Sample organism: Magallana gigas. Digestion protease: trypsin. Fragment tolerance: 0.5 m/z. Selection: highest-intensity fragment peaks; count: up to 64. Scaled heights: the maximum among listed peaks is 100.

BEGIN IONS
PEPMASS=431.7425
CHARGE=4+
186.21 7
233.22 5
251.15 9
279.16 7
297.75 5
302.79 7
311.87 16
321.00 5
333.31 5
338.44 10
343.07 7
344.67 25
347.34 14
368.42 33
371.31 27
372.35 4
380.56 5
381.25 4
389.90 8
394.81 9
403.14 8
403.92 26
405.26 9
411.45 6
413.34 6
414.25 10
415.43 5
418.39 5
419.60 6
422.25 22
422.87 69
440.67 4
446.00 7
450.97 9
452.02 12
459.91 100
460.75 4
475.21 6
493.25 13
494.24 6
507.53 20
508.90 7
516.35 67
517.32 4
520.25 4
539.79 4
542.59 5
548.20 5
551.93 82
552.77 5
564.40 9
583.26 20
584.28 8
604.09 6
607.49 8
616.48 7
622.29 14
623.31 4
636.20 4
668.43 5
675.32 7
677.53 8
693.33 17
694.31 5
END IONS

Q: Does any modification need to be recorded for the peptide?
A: The answer is no.

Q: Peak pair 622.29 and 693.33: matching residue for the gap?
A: The gap amounts to 71.04; the matching residue is alanine (A) at residue mass 71.04.

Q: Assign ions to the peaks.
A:
  371.31 y3
  459.91 y8 2+
  516.35 y9 2+
  344.67 y9 3+
  551.93 y10 2+
  368.42 y10 3+
  616.48 y11 2+
  493.25 b4
  622.29 b5
  311.87 b5 2+
  693.33 b6
  347.34 b6 2+
  403.92 b7 2+
  564.40 b10 2+
  677.53 b12 2+
  607.49 y11-H2O 2+
  372.35 y3 iso1
  623.31 b5 iso1
  694.31 b6 iso1

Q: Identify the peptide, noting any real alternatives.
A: EHLIEAIIHAPEPVR (secure, 99%)

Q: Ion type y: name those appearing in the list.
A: y3, y8, y9, y10 and y11.

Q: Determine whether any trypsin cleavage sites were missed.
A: No, none.

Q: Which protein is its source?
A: Importin-7 (CGI_10022530, K1QD40), residues 94 to 108; the same sequence is also encoded elsewhere (other genes: 1).